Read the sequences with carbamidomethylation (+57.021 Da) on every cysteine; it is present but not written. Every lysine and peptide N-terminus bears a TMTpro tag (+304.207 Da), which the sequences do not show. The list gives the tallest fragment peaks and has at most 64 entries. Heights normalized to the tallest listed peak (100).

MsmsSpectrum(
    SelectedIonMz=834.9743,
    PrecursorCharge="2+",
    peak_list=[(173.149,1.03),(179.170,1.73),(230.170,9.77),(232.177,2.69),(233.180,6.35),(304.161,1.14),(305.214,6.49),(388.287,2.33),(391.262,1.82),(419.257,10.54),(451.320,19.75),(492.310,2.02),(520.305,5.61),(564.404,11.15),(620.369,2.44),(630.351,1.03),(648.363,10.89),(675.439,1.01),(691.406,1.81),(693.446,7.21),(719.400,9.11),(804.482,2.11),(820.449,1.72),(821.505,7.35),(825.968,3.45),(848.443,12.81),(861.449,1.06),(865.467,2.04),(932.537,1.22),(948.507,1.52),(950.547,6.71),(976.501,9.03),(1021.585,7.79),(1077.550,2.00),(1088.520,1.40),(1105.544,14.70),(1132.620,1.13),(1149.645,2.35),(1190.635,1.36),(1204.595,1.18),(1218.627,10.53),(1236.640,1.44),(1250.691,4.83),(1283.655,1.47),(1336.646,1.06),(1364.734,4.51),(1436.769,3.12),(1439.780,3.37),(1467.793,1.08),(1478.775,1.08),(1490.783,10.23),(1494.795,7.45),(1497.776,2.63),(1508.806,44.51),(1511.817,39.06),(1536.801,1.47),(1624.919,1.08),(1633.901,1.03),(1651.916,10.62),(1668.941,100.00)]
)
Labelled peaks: 1668.94 prec, 451.32 y1, 1105.54 b7, 848.44 b5, 564.40 y2, 648.36 b3, 419.26 b1, 1218.63 b8, 719.40 b4, 976.50 b6, 1021.59 y6, 821.51 y4, 693.45 y3, 950.55 y5, 305.21 tag ion, 520.31 b2, 1250.69 y8, 825.97 prec-H2O^2, 620.37 a3, 1149.65 y7, 804.48 y4-NH3, 492.31 a2, 1077.55 a7, 391.26 a1, 691.41 a4, 820.45 a5, 948.51 a6, 1088.52 b7-NH3, 1190.64 a8, 932.54 y5-H2O, 1132.62 y7-NH3, 630.35 b3-H2O, 675.44 y3-H2O
Peptide: NTQAEQELK, probability 0.99
Mods: only the fixed ones; Chemical formula: C59[13C]14H123N15[15N]4O24; Backbone bonds with an ion: 8 of 8; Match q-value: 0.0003; Species: Python bivittatus; Observed mass: 1667.934 Da; Residues whose order the peaks leave open: none

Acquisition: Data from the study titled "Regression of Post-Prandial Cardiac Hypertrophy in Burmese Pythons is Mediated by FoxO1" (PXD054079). Organism of origin: Python bivittatus. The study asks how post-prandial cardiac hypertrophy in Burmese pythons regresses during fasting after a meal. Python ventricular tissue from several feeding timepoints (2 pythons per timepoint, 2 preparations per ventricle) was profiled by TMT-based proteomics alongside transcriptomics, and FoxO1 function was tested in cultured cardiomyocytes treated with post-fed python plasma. Conditions of this sample: material: heart ventricle tissue; mixed: pooled feeding timepoints (TMT multiplex). Cleavage enzyme: trypsin. The experiment used Q Exactive HF-X as its mass spectrometer. Multiply charged fragments may be listed at their singly charged m/z, since the data were charge-deconvoluted.